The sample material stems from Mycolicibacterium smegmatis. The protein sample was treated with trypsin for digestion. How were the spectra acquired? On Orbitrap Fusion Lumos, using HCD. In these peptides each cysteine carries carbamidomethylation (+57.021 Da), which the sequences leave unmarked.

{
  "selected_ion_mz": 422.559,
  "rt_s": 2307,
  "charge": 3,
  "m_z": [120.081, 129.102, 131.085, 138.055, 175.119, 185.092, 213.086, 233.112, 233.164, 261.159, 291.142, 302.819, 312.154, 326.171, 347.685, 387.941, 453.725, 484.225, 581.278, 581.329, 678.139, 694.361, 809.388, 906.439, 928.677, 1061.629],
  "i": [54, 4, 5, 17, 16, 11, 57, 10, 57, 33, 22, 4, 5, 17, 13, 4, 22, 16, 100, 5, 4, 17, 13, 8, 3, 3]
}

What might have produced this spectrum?
  FLVPDLPGHDR | 99%

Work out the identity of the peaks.
- y5, 581.278
- a2, 233.164
- internal PD, 213.086
- immonium F, 120.081
- b2, 261.159
- y5^2, 291.142
- y8^2, 453.725
- y6, 694.361
- internal PDL, 326.171
- y1, 175.119
- y4, 484.225
- y7, 809.388
- y6^2, 347.685
- internal PD-CO, 185.092
- y8, 906.439
- internal VPD, 312.154
- y8^3, 302.819